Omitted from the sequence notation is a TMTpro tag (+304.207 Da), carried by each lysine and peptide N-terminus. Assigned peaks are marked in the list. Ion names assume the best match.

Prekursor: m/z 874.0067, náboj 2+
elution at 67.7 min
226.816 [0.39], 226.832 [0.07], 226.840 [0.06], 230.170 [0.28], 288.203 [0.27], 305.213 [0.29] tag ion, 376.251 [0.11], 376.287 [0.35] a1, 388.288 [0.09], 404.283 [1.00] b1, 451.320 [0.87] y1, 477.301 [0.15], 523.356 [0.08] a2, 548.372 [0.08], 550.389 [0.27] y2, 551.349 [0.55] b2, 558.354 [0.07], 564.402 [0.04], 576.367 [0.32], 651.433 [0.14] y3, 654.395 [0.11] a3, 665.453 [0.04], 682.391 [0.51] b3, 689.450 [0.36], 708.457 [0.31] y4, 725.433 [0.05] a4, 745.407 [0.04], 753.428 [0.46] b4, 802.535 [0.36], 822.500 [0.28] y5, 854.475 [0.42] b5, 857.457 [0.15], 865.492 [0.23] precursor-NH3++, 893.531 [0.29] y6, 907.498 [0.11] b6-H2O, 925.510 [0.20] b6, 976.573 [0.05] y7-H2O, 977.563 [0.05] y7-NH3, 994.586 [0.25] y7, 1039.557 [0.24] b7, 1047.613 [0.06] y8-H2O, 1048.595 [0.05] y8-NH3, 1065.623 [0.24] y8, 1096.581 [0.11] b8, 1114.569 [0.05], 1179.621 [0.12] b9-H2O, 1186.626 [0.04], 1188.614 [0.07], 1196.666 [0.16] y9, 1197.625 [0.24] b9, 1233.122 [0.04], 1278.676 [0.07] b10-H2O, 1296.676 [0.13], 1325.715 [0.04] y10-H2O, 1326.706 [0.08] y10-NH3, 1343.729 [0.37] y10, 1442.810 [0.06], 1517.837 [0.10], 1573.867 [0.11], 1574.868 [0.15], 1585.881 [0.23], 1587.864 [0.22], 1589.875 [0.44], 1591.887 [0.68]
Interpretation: VFMATANGTVK, probability 99%
PTMs: only the fixed ones
Theoretical neutral mass: 1745.9995 Da
Mass error: -0.4 ppm
Cleavages seen: 10 of 10
Measured neutral mass: 1745.999 Da

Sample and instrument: Proteolysis: trypsin. Instrument = Orbitrap Fusion Lumos.